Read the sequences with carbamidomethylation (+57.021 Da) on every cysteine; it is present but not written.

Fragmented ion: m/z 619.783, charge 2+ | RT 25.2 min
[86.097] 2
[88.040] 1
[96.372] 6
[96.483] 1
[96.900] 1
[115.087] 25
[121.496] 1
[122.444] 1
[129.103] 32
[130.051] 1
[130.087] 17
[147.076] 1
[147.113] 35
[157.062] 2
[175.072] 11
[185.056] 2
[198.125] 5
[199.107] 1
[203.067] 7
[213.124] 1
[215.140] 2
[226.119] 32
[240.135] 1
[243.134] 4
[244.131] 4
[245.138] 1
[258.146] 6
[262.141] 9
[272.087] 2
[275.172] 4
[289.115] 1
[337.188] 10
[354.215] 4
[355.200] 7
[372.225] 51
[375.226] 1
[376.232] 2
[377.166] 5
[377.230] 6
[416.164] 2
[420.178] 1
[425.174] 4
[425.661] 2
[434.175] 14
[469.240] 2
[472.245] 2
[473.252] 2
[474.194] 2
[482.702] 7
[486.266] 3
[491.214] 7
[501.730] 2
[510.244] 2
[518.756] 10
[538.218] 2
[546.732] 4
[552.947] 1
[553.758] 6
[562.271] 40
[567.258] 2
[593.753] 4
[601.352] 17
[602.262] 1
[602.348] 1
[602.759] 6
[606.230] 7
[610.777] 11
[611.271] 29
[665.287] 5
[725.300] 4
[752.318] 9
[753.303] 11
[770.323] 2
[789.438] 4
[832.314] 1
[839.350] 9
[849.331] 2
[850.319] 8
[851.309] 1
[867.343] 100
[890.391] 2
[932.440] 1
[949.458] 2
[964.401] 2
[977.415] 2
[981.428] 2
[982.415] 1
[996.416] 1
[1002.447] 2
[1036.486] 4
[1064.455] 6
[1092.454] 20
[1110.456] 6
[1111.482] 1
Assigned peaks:
  88.040 a1
  129.103 y1-H2O
  130.087 y1-NH3
  147.113 y1
  175.072 a2
  185.056 b2-H2O
  198.125 int. PQ-CO
  203.067 b2
  226.119 int. PQ
  258.146 y2-NH3
  272.087 b3-H2O
  275.172 y2
  354.215 y3-H2O
  355.200 y3-NH3
  372.225 y3
  425.174 b7-H2O++
  425.661 b7-NH3++
  434.175 b7++
  469.240 y4-NH3
  482.702 b8++
  486.266 y4
  510.244 y8-NH3++
  518.756 y8++
  538.218 b9-NH3++
  546.732 b9++
  553.758 y9-NH3++
  562.271 y9++
  606.230 b5
  610.777 precursor-H2O++
  611.271 precursor-NH3++
  753.303 b6
  789.438 y6
  839.350 a7
  849.331 b7-H2O
  850.319 b7-NH3
  867.343 b7
  932.440 y7-NH3
  964.401 b8
  1064.455 a9
  1092.454 b9
Ranked matches:
1) DSSCRFNPQK [near certain]
Monoisotopic mass: 1237.5510 Da
Protein's organism: Mus musculus
Precursor neutral mass: 1237.551 Da
Order not fixed by the main ion series: S3-C4

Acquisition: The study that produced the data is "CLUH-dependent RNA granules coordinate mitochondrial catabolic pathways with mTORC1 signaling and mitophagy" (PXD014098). The sample originates from Mus musculus. The sample: material: primary hepatocytes; genotype: liver-specific Cluh knockout. Proteolytic enzyme: trypsin. MS/MS on Q Exactive, fragmentation by HCD.